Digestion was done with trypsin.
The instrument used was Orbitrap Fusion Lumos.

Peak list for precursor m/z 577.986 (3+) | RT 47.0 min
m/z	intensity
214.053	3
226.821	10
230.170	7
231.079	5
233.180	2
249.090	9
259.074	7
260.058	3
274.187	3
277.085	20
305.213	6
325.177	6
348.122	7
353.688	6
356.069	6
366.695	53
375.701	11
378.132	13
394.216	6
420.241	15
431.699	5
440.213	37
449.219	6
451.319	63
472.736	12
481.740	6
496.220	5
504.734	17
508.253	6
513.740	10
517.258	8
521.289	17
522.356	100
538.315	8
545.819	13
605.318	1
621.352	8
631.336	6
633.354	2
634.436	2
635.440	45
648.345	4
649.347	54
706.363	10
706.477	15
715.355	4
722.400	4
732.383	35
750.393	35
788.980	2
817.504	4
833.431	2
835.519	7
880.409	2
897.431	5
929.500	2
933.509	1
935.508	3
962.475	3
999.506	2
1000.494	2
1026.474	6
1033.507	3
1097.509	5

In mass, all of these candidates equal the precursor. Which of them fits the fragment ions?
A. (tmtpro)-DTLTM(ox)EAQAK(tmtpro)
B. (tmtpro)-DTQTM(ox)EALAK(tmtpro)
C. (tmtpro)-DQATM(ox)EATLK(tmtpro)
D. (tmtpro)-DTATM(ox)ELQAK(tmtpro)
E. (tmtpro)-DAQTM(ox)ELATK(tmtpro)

(tmtpro)-DTQTM(ox)EALAK(tmtpro), option B. Series b and y, matched ions: 4 for A, 12 for B, 2 for C, 4 for D and 3 for E.

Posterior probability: 99%
Peak assignments:
y1 451.319
y2 522.356
y3 635.440
y4 706.477
y5 835.519
b1 420.241
b2 521.289
b3 649.347
b4 750.393
b5 897.431
b6 1026.474
b7 1097.509
y5-H2O 817.504
y9-NH3²⁺ 648.345
b3-H2O 631.336
b4-H2O 732.383
b5-CH4SO 833.431
b5-NH3 880.409
b6-CH4SO 962.475
b7-CH4SO 1033.507
a3 621.352
a4 722.400
internal-TM(ox)-H2O 231.079
internal-TM(ox) 249.090
internal-M(ox)E-H2O 259.074
internal-M(ox)E 277.085
internal-M(ox)EA 348.122
internal-TM(ox)E 378.132
intact tag 305.213